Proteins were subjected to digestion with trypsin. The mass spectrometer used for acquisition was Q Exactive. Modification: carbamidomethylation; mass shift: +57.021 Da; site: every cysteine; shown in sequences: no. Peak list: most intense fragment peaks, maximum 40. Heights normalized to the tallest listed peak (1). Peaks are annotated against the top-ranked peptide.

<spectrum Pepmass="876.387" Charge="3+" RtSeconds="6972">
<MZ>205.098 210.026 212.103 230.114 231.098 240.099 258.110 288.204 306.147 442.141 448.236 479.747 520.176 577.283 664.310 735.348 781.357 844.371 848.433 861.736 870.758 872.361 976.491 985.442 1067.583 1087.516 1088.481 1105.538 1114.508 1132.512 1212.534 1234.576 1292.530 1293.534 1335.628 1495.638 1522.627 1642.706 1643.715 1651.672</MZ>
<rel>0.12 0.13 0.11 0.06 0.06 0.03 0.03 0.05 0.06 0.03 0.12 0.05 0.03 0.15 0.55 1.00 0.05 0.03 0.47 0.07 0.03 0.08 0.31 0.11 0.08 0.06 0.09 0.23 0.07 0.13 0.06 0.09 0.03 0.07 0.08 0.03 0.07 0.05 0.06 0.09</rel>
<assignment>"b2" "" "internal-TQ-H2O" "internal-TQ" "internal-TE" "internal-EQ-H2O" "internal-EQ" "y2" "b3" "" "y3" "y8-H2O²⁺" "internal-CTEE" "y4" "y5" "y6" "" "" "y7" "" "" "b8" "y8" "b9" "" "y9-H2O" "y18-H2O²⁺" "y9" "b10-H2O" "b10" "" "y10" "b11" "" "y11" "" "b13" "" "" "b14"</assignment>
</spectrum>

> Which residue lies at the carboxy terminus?
Arginine (R)

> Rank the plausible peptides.
1. GFTQDDAHIFCTEEQLASECLR	99%

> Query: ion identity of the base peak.
Ion: y6. m/z: 735.348. Corresponds to the last 6 residues (ASECLR), charge 1+.